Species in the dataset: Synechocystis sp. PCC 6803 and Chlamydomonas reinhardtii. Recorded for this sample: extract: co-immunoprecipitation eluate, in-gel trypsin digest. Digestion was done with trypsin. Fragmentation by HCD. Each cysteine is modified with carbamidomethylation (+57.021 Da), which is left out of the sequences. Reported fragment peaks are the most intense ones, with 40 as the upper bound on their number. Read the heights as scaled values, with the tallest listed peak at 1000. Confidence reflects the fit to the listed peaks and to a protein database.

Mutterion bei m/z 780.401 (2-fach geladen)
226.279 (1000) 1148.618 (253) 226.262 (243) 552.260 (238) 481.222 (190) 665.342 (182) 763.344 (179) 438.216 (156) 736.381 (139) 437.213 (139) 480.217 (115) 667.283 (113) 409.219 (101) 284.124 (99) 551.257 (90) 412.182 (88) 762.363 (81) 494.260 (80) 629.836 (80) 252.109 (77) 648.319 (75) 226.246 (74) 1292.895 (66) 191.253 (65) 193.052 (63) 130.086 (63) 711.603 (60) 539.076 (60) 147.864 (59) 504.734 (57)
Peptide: APDQPTTIEIAFEK, probability 0.90
Chemical formula: C70H110N16O24
Monoisotopic mass: 1558.7879 Da
Explained intensity: 19%
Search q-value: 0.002
Order not fixed by the main ion series: A1-D3, P5-I8, E9-I10, A11-K14
Ions assigned:
| m/z | ion |
|---|---|
| 130.086 | y1-NH3 |
| 284.124 | b3 |
| 412.182 | b4 |
| 494.260 | y4 |
| 629.836 | y11-H2O(2+) |
| 736.381 | y6 |
| 1148.618 | y10 |